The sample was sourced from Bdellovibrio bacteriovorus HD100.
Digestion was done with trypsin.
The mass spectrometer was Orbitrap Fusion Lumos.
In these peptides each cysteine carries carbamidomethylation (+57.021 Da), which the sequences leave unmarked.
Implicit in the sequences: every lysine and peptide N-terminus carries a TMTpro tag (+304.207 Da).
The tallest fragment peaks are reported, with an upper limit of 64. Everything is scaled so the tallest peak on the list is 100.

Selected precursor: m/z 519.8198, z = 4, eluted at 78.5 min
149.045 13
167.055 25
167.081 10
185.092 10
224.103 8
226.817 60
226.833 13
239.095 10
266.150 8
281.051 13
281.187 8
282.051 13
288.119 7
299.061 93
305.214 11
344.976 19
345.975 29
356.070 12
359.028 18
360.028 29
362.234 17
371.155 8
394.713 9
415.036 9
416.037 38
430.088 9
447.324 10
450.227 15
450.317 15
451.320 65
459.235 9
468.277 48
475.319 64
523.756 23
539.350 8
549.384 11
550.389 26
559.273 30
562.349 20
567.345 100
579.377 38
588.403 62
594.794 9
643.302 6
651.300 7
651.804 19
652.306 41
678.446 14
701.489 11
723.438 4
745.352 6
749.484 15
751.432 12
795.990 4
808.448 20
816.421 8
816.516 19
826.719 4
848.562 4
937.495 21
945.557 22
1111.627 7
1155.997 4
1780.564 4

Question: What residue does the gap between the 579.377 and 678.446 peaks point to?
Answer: Between the peaks lies a gap of 99.069, matching valine (V), for which the residue mass is 99.068.

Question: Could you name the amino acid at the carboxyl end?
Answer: Lysine [K].

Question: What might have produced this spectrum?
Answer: GIILDEPSVVAVQK - near certain

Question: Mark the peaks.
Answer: 305.21 = cleaved tag; 362.23 = b1; 447.32 = a2; 451.32 = y1; 475.32 = b2; 562.35 = y2-NH3; 579.38 = y2; 588.40 = b3; 678.45 = y3; 701.49 = b4; 749.48 = y4; 816.52 = b5; 945.56 = b6; 1111.63 = b8-H2O

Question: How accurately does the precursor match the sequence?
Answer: Calculation gives m/z 519.8195, hence an error of +0.7 ppm.

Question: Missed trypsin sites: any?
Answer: No missed sites.